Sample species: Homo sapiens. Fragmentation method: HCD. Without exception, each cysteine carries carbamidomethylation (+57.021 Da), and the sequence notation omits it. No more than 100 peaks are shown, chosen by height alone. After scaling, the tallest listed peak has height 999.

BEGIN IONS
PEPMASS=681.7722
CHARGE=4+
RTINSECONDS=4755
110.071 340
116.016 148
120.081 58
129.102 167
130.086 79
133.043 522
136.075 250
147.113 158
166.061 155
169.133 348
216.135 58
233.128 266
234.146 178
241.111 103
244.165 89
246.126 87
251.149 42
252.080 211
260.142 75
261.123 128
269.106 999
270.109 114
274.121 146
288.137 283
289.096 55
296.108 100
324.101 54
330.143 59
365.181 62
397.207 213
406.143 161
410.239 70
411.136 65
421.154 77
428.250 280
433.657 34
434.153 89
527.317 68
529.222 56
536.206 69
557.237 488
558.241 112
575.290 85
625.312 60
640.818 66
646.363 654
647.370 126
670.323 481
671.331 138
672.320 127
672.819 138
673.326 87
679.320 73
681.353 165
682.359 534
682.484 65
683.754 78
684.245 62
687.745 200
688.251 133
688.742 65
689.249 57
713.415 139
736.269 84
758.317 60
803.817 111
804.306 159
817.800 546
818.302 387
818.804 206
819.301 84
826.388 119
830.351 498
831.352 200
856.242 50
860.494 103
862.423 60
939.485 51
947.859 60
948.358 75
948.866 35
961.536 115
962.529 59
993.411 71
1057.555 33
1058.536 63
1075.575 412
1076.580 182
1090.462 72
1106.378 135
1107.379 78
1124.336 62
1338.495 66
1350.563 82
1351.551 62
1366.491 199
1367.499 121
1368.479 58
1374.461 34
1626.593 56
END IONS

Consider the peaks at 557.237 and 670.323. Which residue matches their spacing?
A residue mass of 113.084, that of leucine or isoleucine (L/I), matches the observed gap of 113.086.

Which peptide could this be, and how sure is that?
* MHPYCCCDLHPYPYCLCYSK (99%)

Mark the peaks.
147.113: y(1); 234.146: y(2); 397.207: y(3); 557.237: y(4); 670.323: y(5); 830.351: y(6); 993.411: y(7); 1090.462: y(8); 1350.563: y(10); 269.106: b(2); 529.222: b(4); 1124.336: b(8); 1374.461: b(10); 687.745: b(10)++; 736.269: b(11)++; 817.800: b(12)++; 947.859: b(14)++; 129.102: y(1)-H2O; 130.086: y(1)-NH3; 216.135: y(2)-H2O; 241.111: a(2); 233.128: PY-CO internal; 246.126: CL-CO internal; 251.149: LH internal; 261.123: PY internal; 274.121: CL internal; 296.108: YC-CO internal; 324.101: YC internal; 421.154: PYC internal; 434.153: CLC internal; 856.242: PYCCCD internal; 110.071: Imm-H; 133.043: Imm-C(cam); 136.075: Imm-Y; 270.109: b(2) iso1; 558.241: y(4) iso1; 671.331: y(5) iso1; 688.251: b(10)++ iso1; 818.302: b(12)++ iso1; 818.804: b(12)++ iso2; 819.301: b(12)++ iso3; 831.352: y(6) iso1; 948.358: b(14)++ iso1; 948.866: b(14)++ iso2

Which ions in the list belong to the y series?
y1, y2, y3, y4, y5, y6, y7, y8 and y10.

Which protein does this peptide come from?
Outer dense fiber protein 1 (ODF1, Q14990), residues 41 to 60.

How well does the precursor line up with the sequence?
That is an error of +1.4 ppm, since the calculated m/z is 681.7712.